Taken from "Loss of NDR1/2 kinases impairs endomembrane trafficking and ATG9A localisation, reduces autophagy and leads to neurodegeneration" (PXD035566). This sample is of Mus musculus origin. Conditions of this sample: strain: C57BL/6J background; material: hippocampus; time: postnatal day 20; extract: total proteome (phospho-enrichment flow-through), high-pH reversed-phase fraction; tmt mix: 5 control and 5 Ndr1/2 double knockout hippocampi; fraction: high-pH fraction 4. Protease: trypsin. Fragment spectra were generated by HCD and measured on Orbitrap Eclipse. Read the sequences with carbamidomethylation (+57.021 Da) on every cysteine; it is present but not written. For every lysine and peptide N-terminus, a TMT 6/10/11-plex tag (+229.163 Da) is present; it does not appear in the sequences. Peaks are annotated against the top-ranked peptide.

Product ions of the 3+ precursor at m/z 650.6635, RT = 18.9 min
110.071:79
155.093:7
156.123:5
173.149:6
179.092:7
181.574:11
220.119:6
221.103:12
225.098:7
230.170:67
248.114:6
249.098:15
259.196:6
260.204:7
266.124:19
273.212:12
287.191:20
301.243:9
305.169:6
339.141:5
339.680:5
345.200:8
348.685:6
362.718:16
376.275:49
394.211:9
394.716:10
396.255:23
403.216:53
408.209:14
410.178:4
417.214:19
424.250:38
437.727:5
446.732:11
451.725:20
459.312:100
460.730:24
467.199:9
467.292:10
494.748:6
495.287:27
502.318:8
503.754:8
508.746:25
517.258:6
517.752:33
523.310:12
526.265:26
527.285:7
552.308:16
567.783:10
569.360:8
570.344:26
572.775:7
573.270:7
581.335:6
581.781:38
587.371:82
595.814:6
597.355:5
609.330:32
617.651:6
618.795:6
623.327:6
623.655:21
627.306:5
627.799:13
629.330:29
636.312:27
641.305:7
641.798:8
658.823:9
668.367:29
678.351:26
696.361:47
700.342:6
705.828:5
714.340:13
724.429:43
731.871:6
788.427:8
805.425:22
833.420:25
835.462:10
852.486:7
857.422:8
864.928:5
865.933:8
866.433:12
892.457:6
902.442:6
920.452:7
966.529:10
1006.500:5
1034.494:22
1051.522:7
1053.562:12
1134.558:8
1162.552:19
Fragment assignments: 376.275 is y_1 +K, 523.310 is y_2 +M[+15.9949], 788.427 is y_4 +HQ, 394.716 is y_4²⁺, 287.191 is b_1 +G, 424.250 is b_2 +H, 495.287 is b_3 +A, 552.308 is b_4 +G, 609.330 is b_5 +G, 305.169 is b_5²⁺, 696.361 is b_6 +S, 348.685 is b_6²⁺, 833.420 is b_7 +H, 417.214 is b_7²⁺, 920.452 is b_8 +S, 460.730 is b_8²⁺, 1034.494 is b_9 +N, 517.752 is b_9²⁺, 1162.552 is b_10 +Q, 581.781 is b_10²⁺, 714.340 is b_12²⁺ +HQ, 459.312 is y_2-CH4SO, 587.371 is y_3-CH4SO, 724.429 is y_4-CH4SO, 362.718 is y_4-CH4SO²⁺, 852.486 is y_5-CH4SO, 966.529 is y_6-CH4SO, 1053.562 is y_7-CH4SO, 678.351 is b_6-H2O, 339.680 is b_6-H2O²⁺, 408.209 is b_7-H2O²⁺, 902.442 is b_8-H2O, 451.725 is b_8-H2O²⁺, 508.746 is b_9-H2O²⁺, 572.775 is b_10-H2O²⁺, 573.270 is b_10-NH3²⁺, 641.305 is b_11-H2O²⁺, 641.798 is b_11-NH3²⁺, 705.828 is b_12-NH3²⁺, 259.196 is a_1, 396.255 is a_2, 467.292 is a_3, 581.335 is a_5, 668.367 is a_6, 805.425 is a_7, 892.457 is a_8, 1006.500 is a_9, 1134.558 is a_10, 629.330 is precursor-CH4SO³⁺, 225.098 is int. SH, 266.124 is int. QH, 339.141 is int. HSN, 467.199 is int. HSNQ, 110.071 is imm(H), 230.170 is whole tag
Peptide: GHAGGSHSNQHQM[+15.9949]K
Probability correct: 0.99
Modifications: oxidation on M13; Precursor mass error: -0.3 ppm; Bond coverage: 12 of 13; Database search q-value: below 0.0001; Species: Mus musculus; Neutral mass: 1948.969 Da; Order taken from the database: H11-Q12